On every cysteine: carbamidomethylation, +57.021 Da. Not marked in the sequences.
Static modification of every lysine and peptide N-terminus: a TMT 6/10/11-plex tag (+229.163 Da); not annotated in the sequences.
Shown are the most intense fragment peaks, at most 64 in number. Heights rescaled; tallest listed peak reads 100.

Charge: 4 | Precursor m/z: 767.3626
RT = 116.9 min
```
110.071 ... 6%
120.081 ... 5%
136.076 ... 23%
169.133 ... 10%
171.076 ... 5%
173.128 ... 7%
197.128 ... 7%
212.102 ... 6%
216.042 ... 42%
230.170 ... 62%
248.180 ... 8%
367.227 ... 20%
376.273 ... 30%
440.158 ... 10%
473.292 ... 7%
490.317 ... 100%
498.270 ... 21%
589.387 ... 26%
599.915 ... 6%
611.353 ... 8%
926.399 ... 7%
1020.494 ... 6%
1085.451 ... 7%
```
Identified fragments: 376.27 [y1], 490.32 [y2], 589.39 [y3], 1020.49 [y6], 367.23 [b1], 498.27 [b2], 611.35 [b3], 473.29 [y2-NH3], 169.13 [int. PV-CO], 197.13 [int. PV], 440.16 [int. PVY(ph)], 110.07 [imm. H], 136.08 [imm. Y], 216.04 [imm. Y(ph)], 230.17 [whole tag]
Match: HMLGEDDY(ph)TRPPEPVY(ph)STVNK
Posterior probability: 50%
Alternative assignments: HMLGEDDYT(ph)RPPEPVY(ph)STVNK (confidence 15%); HMLGEDDY(ph)TRPPEPVYS(ph)TVNK (confidence 10%); HMLGEDDY(ph)TRPPEPVYST(ph)VNK (confidence 5%)

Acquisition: The sample was prepared from Mus musculus. The proteins underwent trypsin digestion. Fragmentation mode: HCD.